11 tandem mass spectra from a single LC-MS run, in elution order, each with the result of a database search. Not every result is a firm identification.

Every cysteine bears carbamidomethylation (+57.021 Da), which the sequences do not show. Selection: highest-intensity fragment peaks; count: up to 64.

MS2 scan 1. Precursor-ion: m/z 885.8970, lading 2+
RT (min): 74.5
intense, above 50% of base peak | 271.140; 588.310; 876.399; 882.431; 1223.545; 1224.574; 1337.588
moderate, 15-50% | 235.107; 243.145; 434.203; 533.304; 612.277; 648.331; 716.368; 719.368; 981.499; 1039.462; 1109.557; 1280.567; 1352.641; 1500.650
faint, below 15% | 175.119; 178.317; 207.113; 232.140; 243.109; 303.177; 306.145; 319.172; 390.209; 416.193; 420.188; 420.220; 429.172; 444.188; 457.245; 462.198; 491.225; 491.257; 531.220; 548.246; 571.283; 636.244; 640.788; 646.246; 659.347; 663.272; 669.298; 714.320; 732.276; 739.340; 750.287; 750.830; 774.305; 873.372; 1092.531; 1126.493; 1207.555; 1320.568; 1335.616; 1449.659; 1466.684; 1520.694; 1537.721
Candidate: [+43.0058]-GGLYGGPSYCGAPTSQR
Confidence: 60%
Labelled peaks:
- 175.119: y1
- 303.177: y2
- 390.209: y3
- 491.257: y4
- 588.310: y5
- 659.347: y6
- 716.368: y7
- 876.399: y8
- 1039.462: y9
- 1126.493: y10
- 1223.545: y11
- 612.277: y11++
- 1280.567: y12
- 640.788: y12++
- 1337.588: y13
- 669.298: y13++
- 1500.650: y14
- 750.830: y14++
- 271.140: b3
- 434.203: b4
- 491.225: b5
- 548.246: b6
- 571.283: y5-NH3
- 1320.568: y13-NH3
- 416.193: b4-H2O
- 714.320: b8-H2O
- 243.145: a3
- 636.244: internal PSYCGA

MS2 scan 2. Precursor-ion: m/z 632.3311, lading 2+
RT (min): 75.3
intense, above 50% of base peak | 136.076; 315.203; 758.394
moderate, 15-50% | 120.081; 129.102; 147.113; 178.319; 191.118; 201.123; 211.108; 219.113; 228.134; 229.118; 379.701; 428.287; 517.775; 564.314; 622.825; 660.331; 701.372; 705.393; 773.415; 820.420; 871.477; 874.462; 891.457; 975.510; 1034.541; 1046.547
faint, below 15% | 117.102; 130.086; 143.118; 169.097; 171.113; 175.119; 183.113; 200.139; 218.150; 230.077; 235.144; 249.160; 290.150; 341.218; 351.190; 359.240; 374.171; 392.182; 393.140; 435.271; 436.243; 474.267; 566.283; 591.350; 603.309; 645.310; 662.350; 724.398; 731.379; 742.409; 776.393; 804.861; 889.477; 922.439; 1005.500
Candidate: EVYLGHEFRL with an M+1 precursor
Confidence: 99%
Labelled peaks:
- 435.271: y3
- 564.314: y4
- 701.372: y5
- 351.190: y5++
- 758.394: y6
- 379.701: y6++
- 871.477: y7
- 436.243: y7++
- 1034.541: y8
- 517.775: y8++
- 229.118: b2
- 392.182: b3
- 566.283: b9++
- 211.108: b2-H2O
- 374.171: b3-H2O
- 201.123: a2
- 622.825: p-H2O++
- 143.118: internal LG-CO
- 171.113: internal LG
- 120.081: immonium F
- 136.076: immonium Y

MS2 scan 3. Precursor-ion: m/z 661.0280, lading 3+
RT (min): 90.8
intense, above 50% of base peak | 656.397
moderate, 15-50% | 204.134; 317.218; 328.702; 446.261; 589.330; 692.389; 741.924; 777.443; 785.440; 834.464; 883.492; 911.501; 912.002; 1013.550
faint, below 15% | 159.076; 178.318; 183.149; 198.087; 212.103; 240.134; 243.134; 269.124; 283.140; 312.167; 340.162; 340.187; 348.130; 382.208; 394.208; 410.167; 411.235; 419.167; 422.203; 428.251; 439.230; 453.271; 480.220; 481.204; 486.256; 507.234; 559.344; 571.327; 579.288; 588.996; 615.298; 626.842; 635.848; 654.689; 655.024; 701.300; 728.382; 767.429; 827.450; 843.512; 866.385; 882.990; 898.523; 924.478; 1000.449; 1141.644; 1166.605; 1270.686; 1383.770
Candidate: GTGPNAVIEKDLEPIEIGK with an M+1 precursor
Confidence: 99%
Labelled peaks:
- 204.134: y2
- 317.218: y3
- 446.261: y4
- 559.344: y5
- 656.397: y6
- 328.702: y6++
- 785.440: y7
- 898.523: y8
- 1013.550: y9
- 1141.644: y10
- 571.327: y10++
- 1270.686: y11
- 635.848: y11++
- 1383.770: y12
- 692.389: y12++
- 741.924: y13++
- 777.443: y14++
- 834.464: y15++
- 882.990: y16++
- 588.996: y16+++
- 911.501: y17++
- 159.076: b2
- 428.251: y4-H2O
- 767.429: y7-H2O
- 626.842: y11-H2O++
- 198.087: b3-H2O
- 410.167: b5-NH3
- 480.220: b6-H2O
- 481.204: b6-NH3
- 579.288: b7-H2O
- 654.689: p-H2O+++
- 655.024: p-NH3+++
- 212.103: internal PN
- 243.134: internal IE
- 269.124: internal GPN
- 283.140: internal PNA
- 340.162: internal GPNA
- 340.187: internal LEP
- 382.208: internal PNAV
- 453.271: internal LEPI
- 486.256: internal IEKD
- 589.330: y16+++ M+1
- 883.492: y16++ M+1
- 912.002: y17++ M+1

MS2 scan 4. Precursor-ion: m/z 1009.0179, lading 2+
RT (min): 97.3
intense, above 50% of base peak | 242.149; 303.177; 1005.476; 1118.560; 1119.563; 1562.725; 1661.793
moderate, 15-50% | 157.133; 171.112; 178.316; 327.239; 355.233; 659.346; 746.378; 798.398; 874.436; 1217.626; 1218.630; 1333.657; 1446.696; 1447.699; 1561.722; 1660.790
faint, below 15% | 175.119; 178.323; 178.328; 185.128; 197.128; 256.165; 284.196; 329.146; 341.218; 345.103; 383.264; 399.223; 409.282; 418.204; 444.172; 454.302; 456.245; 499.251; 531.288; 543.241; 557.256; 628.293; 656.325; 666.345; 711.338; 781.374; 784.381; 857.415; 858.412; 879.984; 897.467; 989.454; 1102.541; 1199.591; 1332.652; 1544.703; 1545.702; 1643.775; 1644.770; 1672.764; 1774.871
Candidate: VAAIVDNDVIMQSQLDQR with an M+2 precursor
Confidence: 99%
Labelled peaks:
- 175.119: y1
- 303.177: y2
- 418.204: y3
- 531.288: y4
- 659.346: y5
- 746.378: y6
- 874.436: y7
- 1005.476: y8
- 1118.560: y9
- 1217.626: y10
- 1332.652: y11
- 1446.696: y12
- 1561.722: y13
- 781.374: y13++
- 1660.790: y14
- 171.112: b2
- 242.149: b3
- 355.233: b4
- 454.302: b5
- 798.398: b8
- 897.467: b9
- 857.415: y7-NH3
- 1544.703: y13-NH3
- 1643.775: y14-NH3
- 666.345: b7-NH3
- 327.239: a4
- 157.133: internal AI-CO
- 185.128: internal AI
- 256.165: internal AAI
- 284.196: internal AIV
- 329.146: internal VDN
- 345.103: internal DND
- 399.223: internal AIVD
- 444.172: internal VDND
- 858.412: y7-NH3 M+1
- 1119.563: y9 M+1
- 1218.630: y10 M+1
- 1333.657: y11 M+1
- 1447.699: y12 M+1
- 1545.702: y13-NH3 M+1
- 1562.725: y13 M+1
- 1644.770: y14-NH3 M+1
- 1661.793: y14 M+1

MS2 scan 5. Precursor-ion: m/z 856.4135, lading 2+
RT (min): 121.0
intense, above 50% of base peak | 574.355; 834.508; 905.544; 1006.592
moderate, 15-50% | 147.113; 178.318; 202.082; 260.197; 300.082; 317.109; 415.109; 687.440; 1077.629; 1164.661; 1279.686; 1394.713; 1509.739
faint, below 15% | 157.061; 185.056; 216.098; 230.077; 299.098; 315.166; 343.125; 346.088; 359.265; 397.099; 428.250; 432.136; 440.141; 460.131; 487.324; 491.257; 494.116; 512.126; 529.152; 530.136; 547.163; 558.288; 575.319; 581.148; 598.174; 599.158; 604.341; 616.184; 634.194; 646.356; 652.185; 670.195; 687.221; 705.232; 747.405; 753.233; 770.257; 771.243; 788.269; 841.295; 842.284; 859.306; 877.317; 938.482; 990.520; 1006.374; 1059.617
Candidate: SNDDDSATAFISQVIK with an M+1 precursor
Confidence: 99%
Labelled peaks:
- 147.113: y1
- 260.197: y2
- 359.265: y3
- 487.324: y4
- 574.355: y5
- 687.440: y6
- 834.508: y7
- 905.544: y8
- 1006.592: y9
- 1077.629: y10
- 1164.661: y11
- 1279.686: y12
- 1394.713: y13
- 1509.739: y14
- 202.082: b2
- 317.109: b3
- 432.136: b4
- 547.163: b5
- 634.194: b6
- 705.232: b7
- 877.317: b9
- 1059.617: y10-H2O
- 185.056: b2-NH3
- 299.098: b3-H2O
- 300.082: b3-NH3
- 415.109: b4-NH3
- 529.152: b5-H2O
- 530.136: b5-NH3
- 616.184: b6-H2O
- 687.221: b7-H2O
- 788.269: b8-H2O
- 859.306: b9-H2O
- 1006.374: b10-H2O
- 216.098: internal SQ
- 230.077: internal ND
- 315.166: internal SQV
- 346.088: internal DDD
- 428.250: internal ISQV
- 460.131: internal NDDD

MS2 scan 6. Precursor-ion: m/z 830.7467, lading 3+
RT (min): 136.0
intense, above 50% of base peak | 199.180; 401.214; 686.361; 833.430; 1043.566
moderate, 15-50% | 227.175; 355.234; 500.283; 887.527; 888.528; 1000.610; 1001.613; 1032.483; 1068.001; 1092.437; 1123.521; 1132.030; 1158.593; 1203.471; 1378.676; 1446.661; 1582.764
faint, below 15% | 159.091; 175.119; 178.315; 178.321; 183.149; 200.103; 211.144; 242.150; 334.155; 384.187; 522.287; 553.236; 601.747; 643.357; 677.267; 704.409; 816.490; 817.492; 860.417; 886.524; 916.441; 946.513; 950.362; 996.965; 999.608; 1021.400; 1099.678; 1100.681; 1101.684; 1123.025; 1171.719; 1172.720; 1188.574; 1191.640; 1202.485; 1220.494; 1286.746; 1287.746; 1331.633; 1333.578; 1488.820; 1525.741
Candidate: ILQAASGEHGFGYDPLFWVPER with an M+1 precursor
Confidence: 99%
Labelled peaks:
- 175.119: y1
- 401.214: y3
- 500.283: y4
- 686.361: y5
- 833.430: y6
- 946.513: y7
- 1043.566: y8
- 522.287: y8++
- 1158.593: y9
- 1378.676: y11
- 1525.741: y12
- 1582.764: y13
- 860.417: y14++
- 996.965: y17++
- 1032.483: y18++
- 1068.001: y19++
- 1132.030: y20++
- 1188.574: y21++
- 227.175: b2
- 355.234: b3
- 1331.633: b13
- 1446.661: b14
- 384.187: y3-NH3
- 1123.025: y20-H2O++
- 1123.521: y20-NH3++
- 199.180: a2
- 183.149: internal PL-CO
- 200.103: internal QA
- 211.144: internal PL
- 242.150: internal LQ
- 334.155: internal FW
- 643.357: internal PLFWV
- 159.091: immonium W

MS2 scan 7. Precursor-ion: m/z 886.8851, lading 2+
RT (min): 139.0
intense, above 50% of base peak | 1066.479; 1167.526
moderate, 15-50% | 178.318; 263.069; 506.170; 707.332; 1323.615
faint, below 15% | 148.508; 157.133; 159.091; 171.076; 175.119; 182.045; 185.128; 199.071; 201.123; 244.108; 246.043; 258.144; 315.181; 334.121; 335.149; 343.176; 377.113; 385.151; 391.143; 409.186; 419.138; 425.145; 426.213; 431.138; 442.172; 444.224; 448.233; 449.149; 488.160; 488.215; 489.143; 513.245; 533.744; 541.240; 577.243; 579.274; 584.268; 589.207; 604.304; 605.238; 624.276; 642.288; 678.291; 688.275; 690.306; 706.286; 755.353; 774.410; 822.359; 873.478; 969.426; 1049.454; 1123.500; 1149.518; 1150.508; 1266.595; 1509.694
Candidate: DM[+15.9949]WGVTPFDQMLCR with an M+1 precursor
Confidence: 99%
Labelled peaks:
- 175.119: y1
- 335.149: y2
- 448.233: y3
- 579.274: y4
- 707.332: y5
- 822.359: y6
- 969.426: y7
- 1066.479: y8
- 533.744: y8++
- 1167.526: y9
- 584.268: y9++
- 1266.595: y10
- 1323.615: y11
- 1509.694: y12
- 755.353: y12++
- 263.069: b2
- 449.149: b3
- 506.170: b4
- 605.238: b5
- 706.286: b6
- 690.306: y5-NH3
- 1049.454: y8-NH3
- 1149.518: y9-H2O
- 1150.508: y9-NH3
- 199.071: b2-CH4SO
- 385.151: b3-CH4SO
- 431.138: b3-H2O
- 442.172: b4-CH4SO
- 488.160: b4-H2O
- 541.240: b5-CH4SO
- 642.288: b6-CH4SO
- 688.275: b6-H2O
- 577.243: a5
- 678.291: a6
- 201.123: internal VT
- 244.108: internal WG
- 258.144: internal GVT
- 334.121: internal M[+15.9949]W
- 343.176: internal WGV
- 391.143: internal M[+15.9949]WG
- 444.224: internal WGVT
- 488.215: internal PFDQ
- 159.091: immonium W

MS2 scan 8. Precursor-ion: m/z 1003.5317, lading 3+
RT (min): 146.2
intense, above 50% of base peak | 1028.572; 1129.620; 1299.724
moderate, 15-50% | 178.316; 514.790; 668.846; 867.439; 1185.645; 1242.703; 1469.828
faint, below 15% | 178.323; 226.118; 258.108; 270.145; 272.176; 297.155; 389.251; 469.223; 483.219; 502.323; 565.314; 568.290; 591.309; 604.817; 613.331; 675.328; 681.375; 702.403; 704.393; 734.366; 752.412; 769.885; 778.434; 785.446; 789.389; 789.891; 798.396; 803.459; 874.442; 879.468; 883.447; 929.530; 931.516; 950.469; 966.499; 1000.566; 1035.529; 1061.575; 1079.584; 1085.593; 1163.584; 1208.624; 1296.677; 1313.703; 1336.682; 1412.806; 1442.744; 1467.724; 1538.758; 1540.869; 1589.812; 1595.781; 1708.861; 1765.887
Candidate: TSVVQNHLSLEQMAGLGITPQVLSDTLR with an M+1 precursor
Confidence: 99%
Labelled peaks:
- 389.251: y3
- 591.309: y5
- 704.393: y6
- 803.459: y7
- 931.516: y8
- 1028.572: y9
- 514.790: y9++
- 1129.620: y10
- 565.314: y10++
- 1242.703: y11
- 1299.724: y12
- 1412.806: y13
- 1469.828: y14
- 1540.869: y15
- 879.468: b8
- 966.499: b9
- 1079.584: b10
- 1208.624: b11
- 604.817: b11++
- 1336.682: b12
- 668.846: b12++
- 1467.724: b13
- 734.366: b13++
- 1538.758: b14
- 769.885: b14++
- 1595.781: b15
- 798.396: b15++
- 1708.861: b16
- 1765.887: b17
- 883.447: b17++
- 785.446: y7-H2O
- 270.145: b3-H2O
- 1061.575: b10-H2O
- 789.389: b15-H2O++
- 874.442: b17-H2O++
- 226.118: internal PQ
- 258.108: internal EQ
- 789.891: b15-H2O++ M+1

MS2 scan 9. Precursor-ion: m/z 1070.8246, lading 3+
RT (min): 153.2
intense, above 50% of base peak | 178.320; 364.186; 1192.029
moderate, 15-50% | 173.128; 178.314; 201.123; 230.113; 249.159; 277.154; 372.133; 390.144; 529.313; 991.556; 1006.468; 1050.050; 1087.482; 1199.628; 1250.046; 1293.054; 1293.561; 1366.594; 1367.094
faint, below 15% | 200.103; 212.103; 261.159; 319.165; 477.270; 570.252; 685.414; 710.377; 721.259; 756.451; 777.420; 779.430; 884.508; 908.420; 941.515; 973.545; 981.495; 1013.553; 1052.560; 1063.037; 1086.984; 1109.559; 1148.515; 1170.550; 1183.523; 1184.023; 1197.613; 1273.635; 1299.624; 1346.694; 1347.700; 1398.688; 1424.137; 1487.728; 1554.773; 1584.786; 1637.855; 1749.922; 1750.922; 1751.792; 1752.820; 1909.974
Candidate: TVYLFSDPNCPYCNMFWEQARPWVK with an M+2 precursor
Confidence: 99%
Labelled peaks:
- 529.313: y4
- 685.414: y5
- 756.451: y6
- 884.508: y7
- 1013.553: y8
- 1199.628: y9
- 1346.694: y10
- 1006.468: y15++
- 1192.029: y18++
- 1293.054: y20++
- 1366.594: y21++
- 201.123: b2
- 364.186: b3
- 477.270: b4
- 1183.523: y18-NH3++
- 173.128: a2
- 372.133: internal PNC
- 1184.023: y18-NH3++ M+1
- 1293.561: y20++ M+1
- 1347.700: y10 M+1
- 1367.094: y21++ M+1

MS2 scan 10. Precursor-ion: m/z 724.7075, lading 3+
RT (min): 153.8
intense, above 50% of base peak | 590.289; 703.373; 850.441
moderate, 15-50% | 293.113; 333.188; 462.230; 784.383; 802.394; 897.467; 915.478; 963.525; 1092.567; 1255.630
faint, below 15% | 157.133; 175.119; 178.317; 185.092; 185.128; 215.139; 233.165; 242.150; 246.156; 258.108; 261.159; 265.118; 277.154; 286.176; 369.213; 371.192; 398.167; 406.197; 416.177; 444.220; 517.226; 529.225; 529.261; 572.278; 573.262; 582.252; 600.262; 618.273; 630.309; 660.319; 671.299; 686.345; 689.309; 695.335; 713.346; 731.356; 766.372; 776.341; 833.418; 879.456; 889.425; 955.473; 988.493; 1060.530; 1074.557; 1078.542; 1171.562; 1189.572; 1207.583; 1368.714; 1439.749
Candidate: LATTSADAAIYELFLQESAR with an M+2 precursor
Confidence: 99%
Labelled peaks:
- 175.119: y1
- 246.156: y2
- 333.188: y3
- 462.230: y4
- 590.289: y5
- 703.373: y6
- 850.441: y7
- 963.525: y8
- 1092.567: y9
- 1255.630: y10
- 1368.714: y11
- 1439.749: y12
- 185.128: b2
- 286.176: b3
- 660.319: b7
- 731.356: b8
- 802.394: b9
- 915.478: b10
- 1078.542: b11
- 1207.583: b12
- 444.220: y4-H2O
- 572.278: y5-H2O
- 573.262: y5-NH3
- 686.345: y6-NH3
- 833.418: y7-NH3
- 1074.557: y9-H2O
- 369.213: b4-H2O
- 713.346: b8-H2O
- 784.383: b9-H2O
- 897.467: b10-H2O
- 1060.530: b11-H2O
- 1189.572: b12-H2O
- 157.133: a2
- 233.165: internal LF-CO
- 242.150: internal LQ
- 258.108: internal QE
- 261.159: internal LF
- 265.118: internal YE-CO
- 277.154: internal IY
- 293.113: internal YE
- 371.192: internal LQE
- 406.197: internal IYE
- 416.177: internal QESA

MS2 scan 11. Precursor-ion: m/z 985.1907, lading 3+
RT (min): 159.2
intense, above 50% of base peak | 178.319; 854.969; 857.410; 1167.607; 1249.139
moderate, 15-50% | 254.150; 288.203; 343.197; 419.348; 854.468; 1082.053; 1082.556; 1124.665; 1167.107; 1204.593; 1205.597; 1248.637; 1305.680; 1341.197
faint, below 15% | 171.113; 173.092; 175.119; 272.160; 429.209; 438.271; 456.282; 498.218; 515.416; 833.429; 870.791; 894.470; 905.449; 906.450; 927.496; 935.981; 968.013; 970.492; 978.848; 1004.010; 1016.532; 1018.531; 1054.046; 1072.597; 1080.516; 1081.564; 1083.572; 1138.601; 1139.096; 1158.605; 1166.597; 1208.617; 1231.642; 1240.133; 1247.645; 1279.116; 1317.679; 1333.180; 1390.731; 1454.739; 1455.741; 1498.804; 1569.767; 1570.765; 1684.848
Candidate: ATVALYGLGVHSVIDHLGELGTCLADIR with an M+3 precursor
Confidence: 99%
Labelled peaks:
- 175.119: y1
- 288.203: y2
- 905.449: y8
- 1018.531: y9
- 1204.593: y11
- 1317.679: y12
- 1454.739: y13
- 1569.767: y14
- 1166.597: y22++
- 173.092: b2
- 272.160: b3
- 343.197: b4
- 456.282: b5
- 254.150: b3-H2O
- 438.271: b5-H2O
- 906.450: y8 M+1
- 1167.107: y22++ M+1
- 1167.607: y22++ M+2
- 1205.597: y11 M+1
- 1455.741: y13 M+1
- 1570.765: y14 M+1

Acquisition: Immunoprecipitation with anti-THP+EHP antibody; urea denaturation, TCEP reduction, chloroacetamide alkylation, PNGase F deglycosylation, trypsin/LysC or chymotrypsin digestion, C18 cleanup; Orbitrap Fusion Lumos (CID or EThcD) or Exploris 480 with FAIMS. Sample conditions: organism: Homo sapiens; method: Orbitrap Fusion Lumos, trypsin digest, EThcD. Enzyme: trypsin. Peptide fragmentation: HCD.